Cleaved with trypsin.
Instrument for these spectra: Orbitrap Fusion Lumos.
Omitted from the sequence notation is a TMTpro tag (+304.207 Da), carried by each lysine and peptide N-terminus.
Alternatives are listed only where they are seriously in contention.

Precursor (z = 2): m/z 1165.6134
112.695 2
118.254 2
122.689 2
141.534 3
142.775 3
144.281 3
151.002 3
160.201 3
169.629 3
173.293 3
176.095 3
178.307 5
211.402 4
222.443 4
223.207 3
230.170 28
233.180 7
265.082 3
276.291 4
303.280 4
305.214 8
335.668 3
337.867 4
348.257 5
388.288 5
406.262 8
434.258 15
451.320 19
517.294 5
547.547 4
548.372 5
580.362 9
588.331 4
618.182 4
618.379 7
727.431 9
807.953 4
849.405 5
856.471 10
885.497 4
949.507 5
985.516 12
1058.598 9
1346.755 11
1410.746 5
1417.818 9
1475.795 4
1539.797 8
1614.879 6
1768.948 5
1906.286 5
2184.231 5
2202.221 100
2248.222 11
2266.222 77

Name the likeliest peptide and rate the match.
- EM[+15.9949]ANM[+15.9949]KEEFEK, probability 0.99

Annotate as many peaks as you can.
451.320 [y1], 434.258 [b1], 985.516 [y5], 856.471 [y4], 580.362 [y2], 727.431 [y3], 1417.818 [y6], 305.214 [intact tag], 406.262 [a1], 1539.797 [b8-CH4SO], 1410.746 [b7-CH4SO], 849.405 [b5-CH4SO], 517.294 [b2-CH4SO], 588.331 [b3-CH4SO]

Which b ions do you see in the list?
b1.

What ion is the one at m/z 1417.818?
At m/z 1417.818: y6, corresponding to the last 6 residues (KEEFEK), charge 1+.

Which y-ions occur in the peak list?
y1, y2, y3, y4, y5 and y6.

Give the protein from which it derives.
Myosin-1 (Myh1, Q5SX40), residues 855 to 865.